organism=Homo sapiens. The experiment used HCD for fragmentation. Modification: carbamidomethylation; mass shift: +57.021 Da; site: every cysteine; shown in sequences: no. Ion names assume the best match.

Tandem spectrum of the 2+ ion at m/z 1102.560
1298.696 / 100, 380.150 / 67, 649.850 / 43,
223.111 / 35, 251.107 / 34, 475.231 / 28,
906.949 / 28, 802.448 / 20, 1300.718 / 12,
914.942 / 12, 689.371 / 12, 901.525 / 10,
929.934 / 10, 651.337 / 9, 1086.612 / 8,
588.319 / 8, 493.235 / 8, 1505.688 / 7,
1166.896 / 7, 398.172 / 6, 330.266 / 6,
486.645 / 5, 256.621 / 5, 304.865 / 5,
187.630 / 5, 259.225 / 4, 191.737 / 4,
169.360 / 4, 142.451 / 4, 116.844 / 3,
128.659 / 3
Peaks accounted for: 223.111 (int. SY-CO), 251.107 (int. SY), 380.150 (int. SYE), 398.172 (int. PDGQ), 475.231 (y4), 493.235 (int. SYEL), 588.319 (y5), 649.850 (y12(2+)), 689.371 (y6), 802.448 (y7), 901.525 (y8), 1086.612 (y10), 1298.696 (y12)
Match: (carb)-LEKSYELPDGQVITIGNER - good, 90%
Intensity explained: 74% | Bond coverage: 7 of 18